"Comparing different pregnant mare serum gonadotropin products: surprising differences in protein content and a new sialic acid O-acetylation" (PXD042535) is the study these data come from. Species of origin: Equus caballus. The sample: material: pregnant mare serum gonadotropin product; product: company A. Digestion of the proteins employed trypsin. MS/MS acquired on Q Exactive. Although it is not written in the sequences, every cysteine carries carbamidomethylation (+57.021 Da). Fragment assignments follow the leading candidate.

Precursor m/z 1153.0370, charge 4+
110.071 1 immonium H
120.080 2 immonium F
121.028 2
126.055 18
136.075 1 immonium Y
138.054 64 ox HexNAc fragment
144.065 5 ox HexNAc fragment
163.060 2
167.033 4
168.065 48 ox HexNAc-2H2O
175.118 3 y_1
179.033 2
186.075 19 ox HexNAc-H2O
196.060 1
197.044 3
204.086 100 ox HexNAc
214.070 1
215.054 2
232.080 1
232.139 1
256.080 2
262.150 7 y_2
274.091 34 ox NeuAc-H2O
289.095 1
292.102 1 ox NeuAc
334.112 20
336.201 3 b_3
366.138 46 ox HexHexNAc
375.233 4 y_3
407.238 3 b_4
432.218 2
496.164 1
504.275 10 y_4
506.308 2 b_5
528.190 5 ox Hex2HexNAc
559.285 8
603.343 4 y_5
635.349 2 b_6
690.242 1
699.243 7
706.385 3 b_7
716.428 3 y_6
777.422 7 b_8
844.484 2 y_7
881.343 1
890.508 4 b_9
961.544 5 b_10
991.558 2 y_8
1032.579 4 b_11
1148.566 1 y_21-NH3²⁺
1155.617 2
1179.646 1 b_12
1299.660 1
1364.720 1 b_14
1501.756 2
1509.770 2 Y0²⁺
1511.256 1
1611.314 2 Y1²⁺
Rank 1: VVHAVEAALAAFNAQNN[+1589.5714]GSYFQLVEISR at M+1
Assignment confidence: fairly high, 90%
Lower-ranked matches: n/a
PTMs: an N-glycan of composition HexNAc4Hex3NeuAc1 on N17
Bond coverage: 19 of 27
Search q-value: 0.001
Organism: Equus caballus
Order not fixed by the main ion series: V1-H3, N13-A14, Q15-Y20